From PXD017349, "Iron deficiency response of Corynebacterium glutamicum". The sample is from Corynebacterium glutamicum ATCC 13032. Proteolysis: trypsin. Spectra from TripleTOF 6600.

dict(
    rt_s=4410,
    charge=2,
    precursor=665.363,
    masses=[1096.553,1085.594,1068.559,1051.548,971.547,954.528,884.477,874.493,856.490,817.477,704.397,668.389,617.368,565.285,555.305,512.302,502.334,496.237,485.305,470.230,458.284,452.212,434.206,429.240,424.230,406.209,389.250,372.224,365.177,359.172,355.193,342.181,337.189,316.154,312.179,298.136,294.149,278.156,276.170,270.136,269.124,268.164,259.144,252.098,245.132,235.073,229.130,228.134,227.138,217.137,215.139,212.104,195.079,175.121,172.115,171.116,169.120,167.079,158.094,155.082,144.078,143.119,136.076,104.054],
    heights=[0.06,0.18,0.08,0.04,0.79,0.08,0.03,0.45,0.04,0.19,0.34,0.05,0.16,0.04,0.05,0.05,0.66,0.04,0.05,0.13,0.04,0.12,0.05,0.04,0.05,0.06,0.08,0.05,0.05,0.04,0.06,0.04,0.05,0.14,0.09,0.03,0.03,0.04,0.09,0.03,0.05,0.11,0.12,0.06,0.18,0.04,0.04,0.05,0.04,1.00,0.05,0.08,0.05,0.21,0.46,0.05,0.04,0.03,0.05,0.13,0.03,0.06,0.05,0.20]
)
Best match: MINPGLSDLLTR (99%)
Modified residues: none
Elemental formula: C57H100N16O18S
Theoretical neutral mass: 1328.7122 Da
Matched intensity: 71%
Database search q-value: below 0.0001
Species: Corynebacterium glutamicum
Neutral mass: 1328.711 Da
Order not fixed by the main ion series: M1-I2
Peak identities:
m/z 104.054: imm(M)
m/z 155.082: internal PG
m/z 158.094: y1-17
m/z 175.121: y1
m/z 212.104: internal NP
m/z 215.139: internal LT
m/z 217.137: a2
m/z 228.134: internal IN
m/z 245.132: b2
m/z 259.144: y2-17
m/z 268.164: internal PGL
m/z 269.124: internal NPG
m/z 276.170: y2
m/z 359.172: b3
m/z 372.224: y3-17
m/z 389.250: y3
m/z 429.240: y8-17^2
m/z 485.305: y4-17
m/z 502.334: y4
m/z 617.368: y5
m/z 704.397: y6
m/z 817.477: y7
m/z 856.490: y8-18
m/z 874.493: y8
m/z 954.528: y9-17
m/z 971.547: y9
m/z 1068.559: y10-17
m/z 1085.594: y10